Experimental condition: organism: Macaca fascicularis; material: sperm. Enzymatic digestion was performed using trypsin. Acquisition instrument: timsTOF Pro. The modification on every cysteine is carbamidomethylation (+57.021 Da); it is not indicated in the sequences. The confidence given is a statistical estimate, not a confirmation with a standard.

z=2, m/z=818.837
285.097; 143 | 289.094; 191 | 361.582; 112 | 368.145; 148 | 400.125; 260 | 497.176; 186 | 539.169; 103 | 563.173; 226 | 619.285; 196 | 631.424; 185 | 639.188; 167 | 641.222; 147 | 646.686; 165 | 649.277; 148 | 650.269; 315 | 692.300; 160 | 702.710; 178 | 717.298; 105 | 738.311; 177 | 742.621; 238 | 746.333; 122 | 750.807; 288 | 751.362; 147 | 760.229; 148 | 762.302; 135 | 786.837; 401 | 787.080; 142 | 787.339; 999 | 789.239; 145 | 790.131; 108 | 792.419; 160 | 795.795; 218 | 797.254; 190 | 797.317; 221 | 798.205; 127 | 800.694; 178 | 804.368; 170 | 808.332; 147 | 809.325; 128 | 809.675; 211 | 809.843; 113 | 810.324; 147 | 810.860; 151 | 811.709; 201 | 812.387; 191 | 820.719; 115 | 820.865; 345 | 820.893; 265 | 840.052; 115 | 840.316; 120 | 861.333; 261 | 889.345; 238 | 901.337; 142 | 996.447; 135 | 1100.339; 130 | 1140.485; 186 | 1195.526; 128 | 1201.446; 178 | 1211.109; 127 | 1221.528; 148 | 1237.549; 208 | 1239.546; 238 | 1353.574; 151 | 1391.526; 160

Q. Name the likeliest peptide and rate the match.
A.
#1 HM[Oxidation]DPSGTFVQCDAR 99%

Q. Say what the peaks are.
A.
b2 285.097
b3 400.125
b4 497.176
y11^2+ 619.285
b6 641.222
parent-CH4SO^2+ 786.837
parent-H2O^2+ 809.843
parent-NH3^2+ 810.324
b8 889.345
y8 996.447
y10 1140.485
y11 1237.549
b12 1391.526

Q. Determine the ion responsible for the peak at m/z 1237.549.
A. Ion y11 is the peak at m/z 1237.549: the last 11 residues (PSGTFVQCDAR), charge 1+.